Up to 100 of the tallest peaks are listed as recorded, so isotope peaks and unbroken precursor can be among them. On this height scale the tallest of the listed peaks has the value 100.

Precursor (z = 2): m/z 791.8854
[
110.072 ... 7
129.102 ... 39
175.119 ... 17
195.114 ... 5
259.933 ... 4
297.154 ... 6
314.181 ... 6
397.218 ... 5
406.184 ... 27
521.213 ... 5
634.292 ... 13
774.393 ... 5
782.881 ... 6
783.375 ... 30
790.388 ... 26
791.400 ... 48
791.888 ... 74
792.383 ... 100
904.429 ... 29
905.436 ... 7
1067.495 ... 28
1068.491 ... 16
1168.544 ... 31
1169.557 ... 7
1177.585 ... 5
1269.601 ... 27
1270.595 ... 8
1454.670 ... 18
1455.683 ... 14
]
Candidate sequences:
  KGQTTYNGVIDC[Carbamidomethyl]AR - 99%
PTMs: carbamidomethylation on C12 | Monoisotopic mass: 1581.7569 Da | Mass error: -0.4 ppm | Bond coverage: 9 of 13 | Species: Dreissena polymorpha | Observed mass: 1581.756 Da | Order taken from the database: G2-Q3, N7-V9, C12-A13
Annotation:
y1 +R: 175.119
y3 +C[Carbamidomethyl]A: 406.184
y4 +D: 521.213
y5 +I: 634.292
y8 +NGV: 904.429
y9 +Y: 1067.495
y10 +T: 1168.544
y11 +T: 1269.601
y13 +GQ: 1454.670
b3 +KGQ: 314.181
b11: 1177.585
b3-NH3: 297.154
b4-H2O: 397.218
parent-H2O++: 782.881
parent-NH3++: 783.375
parent++: 791.888
parent++ isotope: 792.383
y8 isotope: 905.436
y9 isotope: 1068.491
y10 isotope: 1169.557
y11 isotope: 1270.595
y13 isotope: 1455.683

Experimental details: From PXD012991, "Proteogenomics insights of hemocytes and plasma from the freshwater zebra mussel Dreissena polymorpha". Organism: Dreissena polymorpha. The protease used was trypsin. MS/MS acquired on Q Exactive.